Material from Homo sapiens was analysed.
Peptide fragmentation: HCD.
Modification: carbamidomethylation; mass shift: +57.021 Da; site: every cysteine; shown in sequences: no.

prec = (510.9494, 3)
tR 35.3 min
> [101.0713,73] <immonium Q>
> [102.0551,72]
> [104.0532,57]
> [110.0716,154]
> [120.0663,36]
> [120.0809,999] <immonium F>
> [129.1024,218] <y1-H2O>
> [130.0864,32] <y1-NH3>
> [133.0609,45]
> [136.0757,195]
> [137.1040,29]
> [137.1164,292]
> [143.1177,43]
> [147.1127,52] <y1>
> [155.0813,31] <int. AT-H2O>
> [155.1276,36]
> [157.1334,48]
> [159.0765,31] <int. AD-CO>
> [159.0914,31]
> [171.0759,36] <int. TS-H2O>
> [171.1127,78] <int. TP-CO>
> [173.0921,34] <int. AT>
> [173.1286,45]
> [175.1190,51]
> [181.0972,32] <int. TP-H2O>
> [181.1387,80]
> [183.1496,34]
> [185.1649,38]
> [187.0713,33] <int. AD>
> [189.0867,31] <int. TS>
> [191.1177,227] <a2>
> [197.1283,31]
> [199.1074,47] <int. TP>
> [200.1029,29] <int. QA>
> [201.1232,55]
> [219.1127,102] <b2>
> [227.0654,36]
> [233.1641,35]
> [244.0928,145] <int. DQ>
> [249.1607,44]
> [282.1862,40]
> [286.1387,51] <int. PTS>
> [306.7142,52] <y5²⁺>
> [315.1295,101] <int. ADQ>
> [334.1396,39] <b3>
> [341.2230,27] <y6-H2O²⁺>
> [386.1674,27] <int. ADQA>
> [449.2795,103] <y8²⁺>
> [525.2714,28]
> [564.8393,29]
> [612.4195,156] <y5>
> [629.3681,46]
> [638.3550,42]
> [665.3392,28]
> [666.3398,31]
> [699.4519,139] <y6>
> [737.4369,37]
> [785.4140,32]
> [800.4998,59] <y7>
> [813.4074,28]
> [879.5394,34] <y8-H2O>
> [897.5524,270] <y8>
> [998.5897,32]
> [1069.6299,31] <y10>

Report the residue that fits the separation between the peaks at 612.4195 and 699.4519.
They sit 87.0324 apart, and that matches serine (S) (residue mass 87.0320).

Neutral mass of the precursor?
The m/z less the proton mass (1.00728), all multiplied by 3, is 1529.826 Da.

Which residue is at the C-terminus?
K, that is, lysine.

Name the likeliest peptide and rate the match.
FADQATPTSPIRVK
Estimated confidence: secure
Could also be: none

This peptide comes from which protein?
Filamin-A (FLNA, P21333), residues 852 to 865.

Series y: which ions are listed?
y1, y5, y6, y7, y8 and y10.